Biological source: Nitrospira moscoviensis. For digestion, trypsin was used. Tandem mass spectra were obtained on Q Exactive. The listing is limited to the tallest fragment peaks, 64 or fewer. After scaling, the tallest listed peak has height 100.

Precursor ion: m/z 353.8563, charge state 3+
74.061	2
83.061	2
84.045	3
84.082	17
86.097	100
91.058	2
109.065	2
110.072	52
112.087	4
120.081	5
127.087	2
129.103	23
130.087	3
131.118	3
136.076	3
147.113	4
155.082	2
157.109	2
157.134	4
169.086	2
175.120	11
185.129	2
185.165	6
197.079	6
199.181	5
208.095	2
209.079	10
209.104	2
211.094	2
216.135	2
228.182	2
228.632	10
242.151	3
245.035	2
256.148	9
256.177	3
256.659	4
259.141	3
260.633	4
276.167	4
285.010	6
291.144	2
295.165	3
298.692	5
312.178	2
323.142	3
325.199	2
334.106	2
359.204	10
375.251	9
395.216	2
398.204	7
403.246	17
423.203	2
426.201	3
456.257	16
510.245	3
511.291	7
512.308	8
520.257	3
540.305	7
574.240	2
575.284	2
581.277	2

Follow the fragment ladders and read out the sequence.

The neutral mass is 1058.547 Da for the 3+ precursor at m/z 353.8563.

y-ion ladder, read starting at the C-terminus, from H2O plus a proton (19.018):
y1 175.120: +156.102 = R
y2 276.167: +101.047 = T
y3 423.203: +147.036 = M(+15.99)
y4 520.257: +97.054 = P
From the final y ion to the full peptide (MH+): 539.30 = an unassigned stretch

From the N-terminus, the b series, with one proton (1.007) as its origin:
b2 256.177: +255.170 = maybe R + V; order not shown
b3 403.246: +147.069 = F
b4 540.305: +137.059 = H

Together the steps give <255.170>FHPM(+15.99)TR, with each open stretch written as its mass.

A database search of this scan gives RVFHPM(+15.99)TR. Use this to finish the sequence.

- RV: calculated 255.170, observed 255.170
Whole peptide: calculated 1058.544 Da, measured 1058.547.

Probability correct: 99%
Peak identities: [(175.120, "y1"), (276.167, "y2"), (423.203, "y3"), (520.257, "y4"), (260.633, "y4^2"), (256.177, "b2"), (403.246, "b3"), (540.305, "b4"), (157.109, "y1-H2O"), (259.141, "y2-NH3"), (359.204, "y3-CH4SO"), (456.257, "y4-CH4SO"), (228.632, "y4-CH4SO^2"), (120.081, "b2-NH3^2"), (228.182, "a2"), (375.251, "a3"), (512.308, "a4"), (74.061, "Imm-T"), (110.072, "Imm-H"), (112.087, "Imm-R-NH3")]